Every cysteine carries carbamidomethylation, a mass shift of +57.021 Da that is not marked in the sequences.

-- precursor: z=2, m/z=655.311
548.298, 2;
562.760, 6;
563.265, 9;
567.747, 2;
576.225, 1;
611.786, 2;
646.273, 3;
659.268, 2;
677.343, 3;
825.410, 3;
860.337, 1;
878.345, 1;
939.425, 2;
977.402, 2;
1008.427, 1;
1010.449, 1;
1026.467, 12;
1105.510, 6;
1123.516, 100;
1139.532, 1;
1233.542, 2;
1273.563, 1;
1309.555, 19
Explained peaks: 548.298 -> y(5)+ | 677.343 -> y(6)+ | 939.425 -> y(8)+ | 1026.467 -> y(9)+ | 1123.516 -> y(10)+ | 611.786 -> y(11)++ | 977.402 -> b(9)+ | 1105.510 -> y(10)-H2O+ | 576.225 -> PSDFE internal
Sequences that fit:
* SVPSDFESQSVK (secure, 99%)
Modified residues: none
Share of listed intensity explained: 71%
Protein: Mitochondrial outer membrane protein OM14 C-terminal domain-containing protein (PDIGIT_LOCUS7165, A0A9W4UDC6)
Protein's organism: Periconia digitata
Precursor neutral mass: 1308.607 Da
Termini: one end was not made by the enzyme

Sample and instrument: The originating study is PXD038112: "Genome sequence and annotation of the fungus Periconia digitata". Origin (species): Periconia digitata. The sample: strain: Y3 (CNCM I-4278); material: mycelium. Proteolytic enzyme: trypsin. Which instrument? timsTOF Pro.